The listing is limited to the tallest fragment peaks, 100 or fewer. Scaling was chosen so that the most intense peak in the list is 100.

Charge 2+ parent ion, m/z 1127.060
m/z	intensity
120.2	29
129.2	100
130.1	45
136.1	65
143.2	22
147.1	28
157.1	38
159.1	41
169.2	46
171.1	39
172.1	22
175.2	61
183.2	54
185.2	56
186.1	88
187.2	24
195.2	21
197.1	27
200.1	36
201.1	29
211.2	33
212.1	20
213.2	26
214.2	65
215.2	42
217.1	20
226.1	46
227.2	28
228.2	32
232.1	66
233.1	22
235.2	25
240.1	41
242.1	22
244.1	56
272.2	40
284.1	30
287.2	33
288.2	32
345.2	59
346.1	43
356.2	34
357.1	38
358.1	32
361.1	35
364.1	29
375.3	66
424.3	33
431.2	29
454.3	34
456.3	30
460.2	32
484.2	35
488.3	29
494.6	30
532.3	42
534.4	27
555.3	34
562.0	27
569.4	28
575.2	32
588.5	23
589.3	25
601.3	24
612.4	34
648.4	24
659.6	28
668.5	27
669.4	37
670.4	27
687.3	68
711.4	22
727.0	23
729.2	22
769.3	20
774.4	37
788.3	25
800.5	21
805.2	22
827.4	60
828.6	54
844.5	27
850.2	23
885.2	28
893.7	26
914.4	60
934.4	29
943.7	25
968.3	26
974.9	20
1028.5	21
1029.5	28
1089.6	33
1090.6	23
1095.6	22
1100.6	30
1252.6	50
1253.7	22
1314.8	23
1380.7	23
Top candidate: NVMDKVWQYFDSQGPLIGR - very high, 99%
Modified residues: none
Chemical formula: C102H153N27O29S
Intensity explained: 27%
Bonds covered: 12 of 18
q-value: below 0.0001
Protein: Amidohydrolase 2 (MSMEI_0612, I7FDU9)
Protein positions: 31-49
Observed mass: 2252.105 Da
Marked peaks: [(136.1, "Y immonium"), (157.1, "y1-H2O"), (159.1, "W immonium"), (175.2, "y1"), (186.1, "a2"), (197.1, "b2-NH3"), (214.2, "b2"), (232.1, "y2"), (345.2, "y3"), (460.2, "b4"), (555.3, "y5"), (612.4, "y6"), (669.4, "b6-H2O"), (687.3, "b6"), (827.4, "y8"), (1089.6, "y10"), (1090.6, "y10 isotope"), (1252.6, "y11"), (1253.7, "y11 isotope"), (1380.7, "y12")]

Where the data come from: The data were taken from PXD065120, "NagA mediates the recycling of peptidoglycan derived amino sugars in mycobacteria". Source organism: Mycolicibacterium smegmatis. Conditions of this sample: material: whole cells; medium: Middlebrook 7H9; time: mid-exponential phase (OD600 0.8); genotype: wild type. Protease used: trypsin. MS/MS acquired on Orbitrap Fusion. Low-resolution MS/MS; allow 0.5 m/z on fragment masses.